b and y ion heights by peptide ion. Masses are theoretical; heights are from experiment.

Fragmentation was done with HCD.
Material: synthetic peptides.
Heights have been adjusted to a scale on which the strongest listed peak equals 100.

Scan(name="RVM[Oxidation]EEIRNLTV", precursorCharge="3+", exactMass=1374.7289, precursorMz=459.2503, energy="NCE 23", MZ=np.array([118.086, 202.110, 219.134, 256.177, 266.631, 331.152, 403.212, 465.745, 522.766, 532.255, 579.308, 602.362, 629.832, 661.297, 715.446]), abundance=np.array([19, 1, 6, 1, 1, 2, 2, 2, 24, 3, 65, 2, 100, 4, 2]), ion=["y1", "b3(2+)", "y2", "b2", "b4(2+)", "b5(2+)", "b3", "b7(2+)", "b8(2+)", "b4", "b9(2+)", "y5", "b10(2+)", "b5", "y6"])

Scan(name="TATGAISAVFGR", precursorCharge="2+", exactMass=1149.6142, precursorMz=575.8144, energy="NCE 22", MZ=np.array([173.092, 175.119, 232.140, 274.140, 331.161, 375.219, 379.209, 402.198, 410.737, 439.248, 478.277, 489.772, 515.282, 525.291, 549.314, 602.314, 636.346, 673.352, 749.430, 772.420, 820.468, 877.489, 919.488, 976.510, 978.537, 1049.574]), abundance=np.array([44, 2, 11, 20, 6, 2, 23, 30, 1, 1, 22, 76, 24, 4, 29, 6, 100, 4, 50, 4, 13, 31, 2, 1, 33, 1]), ion=["b2", "y1", "y2", "b3", "b4", "y7(2+)", "y3", "b5", "y8(2+)", "y9(2+)", "y4", "y10(2+)", "b6", "y11(2+)", "y5", "b7", "y6", "b8", "y7", "b9", "y8", "y9", "b10", "b11", "y10", "y11"])

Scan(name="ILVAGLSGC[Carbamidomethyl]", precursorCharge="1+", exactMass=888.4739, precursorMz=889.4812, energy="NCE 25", MZ=np.array([179.048, 227.175, 236.070, 323.102, 326.244, 397.281, 436.186, 454.302, 493.208, 564.245, 567.386, 654.419, 663.313, 711.440]), abundance=np.array([11, 11, 15, 43, 14, 20, 23, 76, 55, 100, 77, 41, 55, 19]), ion=["y1", "b2", "y2", "y3", "b3", "b4", "y4", "b5", "y5", "y6", "b6", "b7", "y7", "b8"])

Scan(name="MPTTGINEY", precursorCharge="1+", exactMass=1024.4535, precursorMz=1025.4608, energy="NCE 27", MZ=np.array([182.081, 229.101, 311.124, 330.148, 425.167, 431.196, 488.217, 538.251, 595.272, 601.301, 696.320, 715.344, 797.368, 844.387, 894.420]), abundance=np.array([2, 13, 5, 23, 23, 28, 62, 4, 6, 100, 40, 53, 8, 72, 51]), ion=["y1", "b2", "y2", "b3", "y3", "b4", "b5", "y4", "y5", "b6", "y6", "b7", "y7", "b8", "y8"])

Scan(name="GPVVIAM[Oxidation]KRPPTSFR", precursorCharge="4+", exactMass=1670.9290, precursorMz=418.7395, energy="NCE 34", MZ=np.array([155.081, 175.119, 254.150, 304.164, 322.187, 330.194, 352.690, 353.218, 379.206, 402.885, 409.219, 430.741, 440.580, 466.302, 473.603, 494.788, 506.626, 510.267, 568.306, 603.824, 607.320, 660.366, 704.373, 709.900, 759.435]), abundance=np.array([61, 38, 12, 2, 5, 1, 7, 4, 4, 16, 19, 15, 22, 2, 16, 43, 6, 5, 26, 100, 6, 84, 28, 18, 2]), ion=["b2", "y1", "b3", "y5(2+)", "y2", "y8(3+)", "y6(2+)", "b4", "y9(3+)", "y10(3+)", "y3", "y7(2+)", "y11(3+)", "b5", "y12(3+)", "y8(2+)", "y13(3+)", "y4", "y9(2+)", "y10(2+)", "y5", "y11(2+)", "y6", "y12(2+)", "y13(2+)"])

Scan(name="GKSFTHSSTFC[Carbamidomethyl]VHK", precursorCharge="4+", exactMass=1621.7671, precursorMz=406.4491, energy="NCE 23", MZ=np.array([147.113, 186.124, 192.124, 272.139, 284.172, 329.669, 345.673, 368.175, 383.240, 396.197, 401.857, 416.701, 439.713, 450.880, 467.225, 479.891, 483.229, 492.894, 521.272, 540.759, 543.271, 551.759, 602.282, 620.774, 675.817, 690.339]), abundance=np.array([9, 16, 2, 6, 13, 10, 5, 8, 16, 5, 4, 5, 5, 5, 29, 100, 22, 9, 3, 12, 32, 13, 20, 5, 2, 5]), ion=["y1", "b2", "y3(2+)", "y4(2+)", "y2", "b6(2+)", "y5(2+)", "y9(3+)", "y3", "y6(2+)", "y10(3+)", "b8(2+)", "y7(2+)", "y11(3+)", "b9(2+)", "y12(3+)", "y8(2+)", "b13(3+)", "b5", "b10(2+)", "y4", "y9(2+)", "y10(2+)", "b11(2+)", "y11(2+)", "y5"])

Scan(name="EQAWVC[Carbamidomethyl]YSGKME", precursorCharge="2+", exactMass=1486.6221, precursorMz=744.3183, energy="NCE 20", MZ=np.array([148.060, 258.108, 279.101, 329.146, 407.196, 464.217, 515.225, 551.249, 580.249, 605.271, 614.293, 615.768, 670.792, 679.797, 714.313, 774.324, 874.343, 937.387, 973.412, 1024.419, 1081.441, 1159.491, 1209.536, 1230.528, 1340.576]), abundance=np.array([12, 23, 31, 23, 7, 22, 15, 37, 9, 6, 22, 10, 19, 4, 32, 7, 100, 5, 77, 5, 3, 34, 10, 43, 3]), ion=["y1", "b2", "y2", "b3", "y3", "y4", "b4", "y5", "y9(2+)", "b10(2+)", "b5", "y10(2+)", "b11(2+)", "y11(2+)", "y6", "b6", "y7", "b7", "y8", "b8", "b9", "y9", "b10", "y10", "b11"])

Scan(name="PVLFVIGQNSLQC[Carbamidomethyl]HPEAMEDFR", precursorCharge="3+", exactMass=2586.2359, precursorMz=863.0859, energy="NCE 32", MZ=np.array([175.119, 197.128, 310.213, 322.187, 437.214, 457.281, 556.349, 566.248, 566.257, 669.433, 697.297, 766.835, 768.334, 810.351, 867.372, 897.377, 959.912, 994.430, 1016.454, 1065.988, 1131.489, 1139.523, 1196.065, 1291.519, 1419.578, 1532.662]), abundance=np.array([16, 100, 75, 96, 9, 45, 28, 8, 8, 4, 8, 8, 12, 4, 9, 8, 35, 78, 28, 11, 20, 12, 7, 17, 9, 4]), ion=["y1", "b2", "b3", "y2", "y3", "b4", "b5", "y9(2+)", "y4", "b6", "y5", "y12(2+)", "y6", "y13(2+)", "y14(2+)", "y7", "y16(2+)", "y8", "y17(2+)", "y18(2+)", "y9", "y19(2+)", "y20(2+)", "y10", "y11", "y12"])